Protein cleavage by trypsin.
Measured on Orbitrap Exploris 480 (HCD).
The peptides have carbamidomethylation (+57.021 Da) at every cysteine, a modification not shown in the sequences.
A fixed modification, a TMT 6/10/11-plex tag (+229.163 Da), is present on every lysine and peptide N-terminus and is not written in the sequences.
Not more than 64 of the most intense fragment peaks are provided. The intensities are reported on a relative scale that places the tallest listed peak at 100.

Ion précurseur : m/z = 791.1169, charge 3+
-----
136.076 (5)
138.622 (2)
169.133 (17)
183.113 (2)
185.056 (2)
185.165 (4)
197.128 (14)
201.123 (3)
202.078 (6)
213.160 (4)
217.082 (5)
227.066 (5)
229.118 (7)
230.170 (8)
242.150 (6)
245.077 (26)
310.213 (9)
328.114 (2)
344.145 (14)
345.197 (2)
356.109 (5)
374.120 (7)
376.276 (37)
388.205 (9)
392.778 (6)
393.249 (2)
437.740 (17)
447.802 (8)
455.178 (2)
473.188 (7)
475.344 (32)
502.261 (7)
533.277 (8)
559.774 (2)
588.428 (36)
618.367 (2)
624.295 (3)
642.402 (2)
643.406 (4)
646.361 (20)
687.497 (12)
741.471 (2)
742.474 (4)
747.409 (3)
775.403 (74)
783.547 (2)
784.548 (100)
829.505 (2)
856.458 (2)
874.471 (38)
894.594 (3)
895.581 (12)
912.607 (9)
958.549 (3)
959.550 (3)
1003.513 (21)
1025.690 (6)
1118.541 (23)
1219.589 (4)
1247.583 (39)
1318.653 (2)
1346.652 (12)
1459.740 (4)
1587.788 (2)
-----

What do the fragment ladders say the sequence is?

The 3+ precursor ion, m/z 791.1169, has neutral mass 2370.329 Da.

y-ion ladder, read starting at the C-terminus, from H2O plus a proton (19.018):
y1 376.276: +357.258 = K(+229.16)
y2 475.344: +99.068 = V
y3 588.428: +113.084 = L/I
y4 687.497: +99.069 = V
y5 784.548: +97.051 = P
y6 912.607: +128.059 = Q
y7 1025.690: +113.083 = L/I
Difference between MH+ and the last y ion: 1345.65 = a gap that this step does not resolve

b series, read from the N-terminus, beginning at a proton (1.007):
b1 345.197: +344.190 = D with the terminal +229.16
b3 533.277: +188.080 = possibly G + M, or S + T (order not shown)
b4 646.361: +113.084 = L/I
b5 775.403: +129.042 = E
b6 874.471: +99.068 = V
b7 1003.513: +129.042 = E
b8 1118.541: +115.028 = D
b9 1247.583: +129.042 = E
b10 1346.652: +99.069 = V
b11 1459.740: +113.088 = L/I
b12 1587.788: +128.048 = Q

These steps get as far as D<gap 188.080>LEVEDEVLQPVLVK, leaving the gaps open. I and L are not distinguished.

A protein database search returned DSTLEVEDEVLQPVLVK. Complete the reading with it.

Gap 188.080 -> ST (188.080)
The whole peptide comes to 2370.330 Da, against 2370.329 measured.

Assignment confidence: 99%
Fragment ions: internal-PV-CO at 169.13 | internal-VL-CO at 185.17 | internal-PV at 197.13 | internal-EV-CO at 201.12 | internal-VL at 213.16 | internal-ED-CO at 217.08 | internal-ED-H2O at 227.07 | internal-EV at 229.12 | whole tag at 230.17 | internal-LQ at 242.15 | internal-ED at 245.08 | internal-PVL at 310.21 | internal-VED at 344.15 | b1 at 345.20 | internal-EDE-H2O at 356.11 | internal-EDE at 374.12 | y1 at 376.28 | y5(2+) at 392.78 | internal-EVED at 473.19 | y2 at 475.34 | b3 at 533.28 | y3 at 588.43 | a4 at 618.37 | b4 at 646.36 | y4 at 687.50 | a5 at 747.41 | b5 at 775.40 | y5 at 784.55 | b6-H2O at 856.46 | b6 at 874.47 | y6-NH3 at 895.58 | y6 at 912.61 | b7 at 1003.51 | y7 at 1025.69 | b8 at 1118.54 | a9 at 1219.59 | b9 at 1247.58 | a10 at 1318.65 | b10 at 1346.65 | b11 at 1459.74 | b12 at 1587.79